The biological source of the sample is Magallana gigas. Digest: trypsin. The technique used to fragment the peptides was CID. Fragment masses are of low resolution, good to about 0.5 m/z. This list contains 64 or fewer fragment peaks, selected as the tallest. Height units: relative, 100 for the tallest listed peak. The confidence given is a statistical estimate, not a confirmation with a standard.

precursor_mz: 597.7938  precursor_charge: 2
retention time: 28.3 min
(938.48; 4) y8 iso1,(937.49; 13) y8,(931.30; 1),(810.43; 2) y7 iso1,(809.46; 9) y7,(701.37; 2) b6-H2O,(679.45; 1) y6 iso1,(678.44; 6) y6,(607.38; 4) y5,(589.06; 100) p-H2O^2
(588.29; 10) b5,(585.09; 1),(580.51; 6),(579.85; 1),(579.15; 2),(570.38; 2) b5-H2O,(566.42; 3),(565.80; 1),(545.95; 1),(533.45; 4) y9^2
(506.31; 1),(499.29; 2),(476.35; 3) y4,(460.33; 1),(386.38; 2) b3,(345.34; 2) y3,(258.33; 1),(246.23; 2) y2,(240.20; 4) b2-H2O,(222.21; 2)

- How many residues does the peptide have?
  Residues: 10.

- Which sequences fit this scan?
  1. EKQMAMMVAR, probability 99%

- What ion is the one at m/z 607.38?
  That peak, m/z 607.38, is y5: the last 5 residues (MMVAR), charge 1+.

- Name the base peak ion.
  Ion: p-H2O^2. m/z: 589.06. Corresponds to the whole peptide after loss of water.

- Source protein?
  ribonuclease H (CGI_10021260, K1RAT8), residues 40 to 49; number of other genes with the same peptide: 2.

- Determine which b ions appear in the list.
  b3 and b5.